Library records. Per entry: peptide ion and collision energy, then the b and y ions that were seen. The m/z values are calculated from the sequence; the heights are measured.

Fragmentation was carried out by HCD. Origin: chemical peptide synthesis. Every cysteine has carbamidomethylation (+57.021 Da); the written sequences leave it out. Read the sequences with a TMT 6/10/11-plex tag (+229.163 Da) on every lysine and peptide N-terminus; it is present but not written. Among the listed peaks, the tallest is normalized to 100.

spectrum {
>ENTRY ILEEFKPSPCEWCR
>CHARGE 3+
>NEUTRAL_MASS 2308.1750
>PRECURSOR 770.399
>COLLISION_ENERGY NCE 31
m/z (Th)              RelativeIntensity [%] ion
=================================================================
175.119               18                    y1
335.150               3                     y2
343.254               26                    b1
454.181               4                     y6++
456.338               10                    b2
521.229               19                    y3
546.224               3                     y8++
585.381               12                    b3
609.879               100                   b6++
650.271               2                     y4
658.405               4                     b7++
701.921               25                    b8++
714.424               17                    b4
724.852               12                    y9++
750.447               3                     b9++
798.387               24                    y10++
810.302               1                     y5
830.463               7                     b10++
861.492               7                     b5
862.908               15                    y11++
894.984               39                    b11++
907.355               14                    y6
927.429               15                    y12++
983.971               38                    y13++
988.024               11                    b12++
994.387               4                     y7
1068.039              16                    b13++
1091.440              54                    y8
1218.750              3                     b6
}

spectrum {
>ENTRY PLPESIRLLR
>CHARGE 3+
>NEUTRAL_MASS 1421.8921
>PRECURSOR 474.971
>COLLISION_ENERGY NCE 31
m/z (Th)              RelativeIntensity [%] ion
=================================================================
175.119               40                    y1
279.198               2                     y4++
288.203               5                     y2
327.223               8                     b1
335.740               4                     y5++
379.256               100                   y6++
401.287               16                    y3
440.307               71                    b2
492.303               22                    y8++
511.813               16                    b7++
548.846               5                     y9++
568.355               12                    b8++
624.898               40                    b9++
666.402               53                    b4
753.434               16                    b5
757.504               2                     y6
866.518               2                     b6
983.600               7                     y8
1096.684              2                     y9
}

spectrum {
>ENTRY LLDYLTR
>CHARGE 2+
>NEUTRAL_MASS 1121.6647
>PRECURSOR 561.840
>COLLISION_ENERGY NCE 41
m/z (Th)              RelativeIntensity [%] ion
=================================================================
175.119               48                    y1
276.167               7                     y2
343.254               23                    b1
389.251               4                     y3
456.338               12                    b2
552.314               68                    y4
571.365               100                   b3
667.341               6                     y5
734.429               38                    b4
780.425               11                    y6
847.513               9                     b5
}

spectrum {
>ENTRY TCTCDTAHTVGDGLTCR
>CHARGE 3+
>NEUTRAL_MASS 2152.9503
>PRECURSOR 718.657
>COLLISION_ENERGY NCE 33
m/z (Th)              RelativeIntensity [%] ion
=================================================================
175.119               11                    y1
331.218               4                     b1
436.197               6                     y3
491.249               6                     b2
558.267               47                    y10++
588.752               80                    b8++
592.296               13                    b3
593.785               5                     y11++
606.303               82                    y5
639.276               88                    b9++
644.309               16                    y12++
688.810               13                    b10++
717.321               12                    b11++
721.330               15                    y6
752.327               9                     b4
774.835               26                    b12++
778.351               97                    y7
803.345               7                     b13++
859.887               4                     b14++
867.354               53                    b5
877.420               87                    y8
912.377               4                     y16++
968.401               29                    b6
978.467               100                   y9
1039.439              95                    b7
1115.526              14                    y10
1186.563              5                     y11
}

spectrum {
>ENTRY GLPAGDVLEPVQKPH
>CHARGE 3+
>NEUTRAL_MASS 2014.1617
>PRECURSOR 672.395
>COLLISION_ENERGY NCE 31
m/z (Th)              RelativeIntensity [%] ion
=================================================================
156.077               9                     y1
253.130               57                    y2
287.192               2                     b1
305.697               2                     y3++
369.727               10                    y4++
400.276               26                    b2
419.261               2                     y5++
467.787               92                    y6++
532.309               8                     y7++
568.366               7                     b4
588.851               4                     y8++
610.387               12                    y3
625.387               4                     b5
638.385               5                     y9++
738.446               18                    y4
740.414               100                   b6
808.454               3                     y13++
837.514               8                     y5
839.482               72                    b7
882.027               44                    b13++
930.553               7                     b14++
934.567               80                    y6
952.567               24                    b8
1063.610              11                    y7
1081.609              41                    b9
1176.694              3                     y8
1277.730              2                     b11
}

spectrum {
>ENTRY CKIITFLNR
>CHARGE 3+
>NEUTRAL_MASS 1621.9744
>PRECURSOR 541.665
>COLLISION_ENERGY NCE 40
m/z (Th)              RelativeIntensity [%] ion
=================================================================
175.119               95                    y1
289.162               9                     y2
374.233               43                    b2++
390.201               18                    b1
402.246               9                     y3
430.775               49                    b3++
487.317               60                    b4++
537.841               100                   b5++
549.314               14                    y4
611.375               51                    b6++
617.398               8                     y8++
650.362               39                    y5
667.917               10                    b7++
724.939               27                    b8++
763.446               31                    y6
860.543               5                     b3
876.530               25                    y7
1074.675              4                     b5
}

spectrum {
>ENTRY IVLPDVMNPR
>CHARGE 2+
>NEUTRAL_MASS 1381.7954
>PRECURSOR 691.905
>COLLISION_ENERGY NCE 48
m/z (Th)              RelativeIntensity [%] ion
=================================================================
175.119               26                    y1
272.172               48                    y2
343.254               100                   b1
386.215               6                     y3
442.323               62                    b2
517.255               5                     y4
555.407               29                    b3
616.324               32                    y5
731.350               1                     y6
767.486               22                    b5
828.403               5                     y7
866.555               3                     b6
941.487               2                     y8
1040.556              3                     y9
}

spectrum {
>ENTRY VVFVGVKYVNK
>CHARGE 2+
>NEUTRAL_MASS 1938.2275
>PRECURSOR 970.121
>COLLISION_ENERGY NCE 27
m/z (Th)              RelativeIntensity [%] ion
=================================================================
329.239               66                    b1
376.276               46                    y1
428.307               75                    b2
490.319               53                    y2
575.375               70                    b3
589.387               19                    y3
633.403               36                    y7++
674.444               100                   b4
682.937               21                    y8++
752.450               36                    y4
756.471               52                    y9++
782.487               20                    b10++
806.005               53                    y10++
830.534               31                    b6
1109.708              41                    y5
1187.792              38                    b7
1265.798              71                    y7
1364.867              26                    y8
1449.923              20                    b9
1511.935              28                    y9
}

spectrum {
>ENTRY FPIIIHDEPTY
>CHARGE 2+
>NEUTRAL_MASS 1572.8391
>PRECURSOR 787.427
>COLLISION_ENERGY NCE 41
m/z (Th)              RelativeIntensity [%] ion
=================================================================
182.081               5                     y1
283.129               15                    y2
377.239               59                    b1
380.182               9                     y3
474.291               17                    b2
475.805               3                     b6++
533.318               11                    b7++
587.375               86                    b3
597.840               2                     b8++
700.460               100                   b4
761.310               2                     y6
813.544               41                    b5
950.602               1                     b6
1065.629              3                     b7
}